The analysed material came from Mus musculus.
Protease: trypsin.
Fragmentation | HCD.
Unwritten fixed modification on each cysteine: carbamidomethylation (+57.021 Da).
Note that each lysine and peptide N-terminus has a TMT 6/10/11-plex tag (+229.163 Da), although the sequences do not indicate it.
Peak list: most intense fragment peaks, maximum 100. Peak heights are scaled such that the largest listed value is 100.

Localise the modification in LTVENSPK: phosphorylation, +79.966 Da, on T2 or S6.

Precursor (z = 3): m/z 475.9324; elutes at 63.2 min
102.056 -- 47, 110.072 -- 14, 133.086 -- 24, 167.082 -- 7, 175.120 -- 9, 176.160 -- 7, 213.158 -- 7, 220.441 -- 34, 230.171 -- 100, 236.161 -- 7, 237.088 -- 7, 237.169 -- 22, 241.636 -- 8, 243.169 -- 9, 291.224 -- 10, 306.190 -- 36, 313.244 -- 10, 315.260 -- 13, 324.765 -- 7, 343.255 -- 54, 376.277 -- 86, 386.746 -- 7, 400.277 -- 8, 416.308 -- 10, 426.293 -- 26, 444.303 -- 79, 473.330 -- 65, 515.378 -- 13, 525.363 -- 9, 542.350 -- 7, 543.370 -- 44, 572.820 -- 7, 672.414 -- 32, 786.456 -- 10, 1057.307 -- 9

It is S6, and not T2, that fits b2 at 444.303, b3 at 543.370 and b4 at 672.414. The site is S6, and the peptide is written LTVENS[+79.9663]PK.

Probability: 99%
Assignments:
- imm. E, 102.056
- tag ion, 230.171
- y2^2, 237.169
- a1, 315.260
- b1, 343.255
- y1, 376.277
- a2, 416.308
- b2-18, 426.293
- b2, 444.303
- y2, 473.330
- a3, 515.378
- b3-18, 525.363
- y3-98, 542.350
- b3, 543.370
- b4, 672.414
- b5, 786.456